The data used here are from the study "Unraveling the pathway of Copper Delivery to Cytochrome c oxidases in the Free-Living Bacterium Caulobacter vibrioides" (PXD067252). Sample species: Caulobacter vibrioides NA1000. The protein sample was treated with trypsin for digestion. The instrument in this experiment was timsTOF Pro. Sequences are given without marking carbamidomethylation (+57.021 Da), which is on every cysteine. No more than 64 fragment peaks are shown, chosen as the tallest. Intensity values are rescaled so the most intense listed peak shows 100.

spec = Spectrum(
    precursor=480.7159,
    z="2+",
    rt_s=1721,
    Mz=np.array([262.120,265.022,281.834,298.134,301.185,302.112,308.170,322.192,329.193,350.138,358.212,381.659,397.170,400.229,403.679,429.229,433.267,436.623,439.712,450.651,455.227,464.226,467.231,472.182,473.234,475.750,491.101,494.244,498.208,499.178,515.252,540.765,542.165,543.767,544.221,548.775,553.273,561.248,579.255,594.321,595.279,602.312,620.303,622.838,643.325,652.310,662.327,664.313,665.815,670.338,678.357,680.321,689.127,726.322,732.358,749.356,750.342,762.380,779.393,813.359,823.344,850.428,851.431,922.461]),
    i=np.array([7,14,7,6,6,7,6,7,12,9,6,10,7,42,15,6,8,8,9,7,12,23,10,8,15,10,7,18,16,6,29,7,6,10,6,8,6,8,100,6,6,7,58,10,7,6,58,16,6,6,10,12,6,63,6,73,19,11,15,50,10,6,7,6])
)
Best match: FSFDAAM(+15.99)R
Estimated probability: 99%
Molecular formula: C42H61N11O13S
Precursor error: +0.2 ppm
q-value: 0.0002
Measured neutral mass: 959.417 Da
Ions assigned:
- 329.193: y3-CH4SO
- 400.229: y4-CH4SO
- 464.226: y4
- 561.248: y5-H2O
- 579.255: y5
- 662.327: y6-CH4SO
- 726.322: y6
- 749.356: y7-CH4SO
- 813.359: y7